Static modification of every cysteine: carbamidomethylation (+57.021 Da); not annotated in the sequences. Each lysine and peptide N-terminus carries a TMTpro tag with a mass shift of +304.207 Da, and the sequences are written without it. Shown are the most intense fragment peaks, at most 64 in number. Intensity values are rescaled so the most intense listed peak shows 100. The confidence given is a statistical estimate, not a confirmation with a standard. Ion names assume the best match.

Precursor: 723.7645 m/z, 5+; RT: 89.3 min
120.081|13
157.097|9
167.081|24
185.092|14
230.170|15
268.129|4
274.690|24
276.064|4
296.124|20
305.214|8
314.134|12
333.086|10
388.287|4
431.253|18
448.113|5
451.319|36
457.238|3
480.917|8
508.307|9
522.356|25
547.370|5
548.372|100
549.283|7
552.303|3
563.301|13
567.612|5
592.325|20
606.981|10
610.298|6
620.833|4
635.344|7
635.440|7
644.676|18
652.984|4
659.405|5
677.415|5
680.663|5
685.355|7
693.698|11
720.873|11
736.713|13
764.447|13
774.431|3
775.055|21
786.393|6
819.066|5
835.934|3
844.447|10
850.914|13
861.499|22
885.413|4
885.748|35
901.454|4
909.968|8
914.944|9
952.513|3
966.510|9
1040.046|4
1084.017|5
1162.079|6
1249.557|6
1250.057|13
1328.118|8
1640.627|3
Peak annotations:
451.319  y1
548.372  y2
274.690  y2++
677.415  y3
764.447  y4
861.499  y5
431.253  y5++
508.307  b3++
844.447  b9++
563.301  b9+++
909.968  b10++
606.981  b10+++
966.510  b11++
644.676  b11+++
1040.046  b12++
693.698  b12+++
736.713  b13+++
1162.079  b14++
775.055  b14+++
1328.118  b17++
885.748  b17+++
659.405  y3-H2O
835.934  b9-NH3++
901.454  b10-NH3++
157.097  int PS-CO
167.081  int PS-H2O
185.092  int PS
276.064  int DC
296.124  int PSE-H2O
314.134  int PSE
333.086  int DCG
448.113  int DCGD
120.081  immonium F
305.214  intact tag
Proposed sequence: YKDSAQRDDMIFEDCGDVPSEPK (99%)
Molecular formula: C137[13C]21H247N33[15N]6O52S2
Theoretical neutral mass: 3613.7850 Da
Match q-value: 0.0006
Protein match: Sodium/potassium-transporting ATPase subunit beta-1 (ATP1B1, P05026)
Position in protein: 112-134
Taxon: Homo sapiens
Residues the ladder does not order: Y1-D3, S4-D9, C15-D17

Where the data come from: The sample was prepared from Homo sapiens. Protease: trypsin. For these measurements the instrument was Orbitrap Exploris 480 and fragmentation was done by HCD.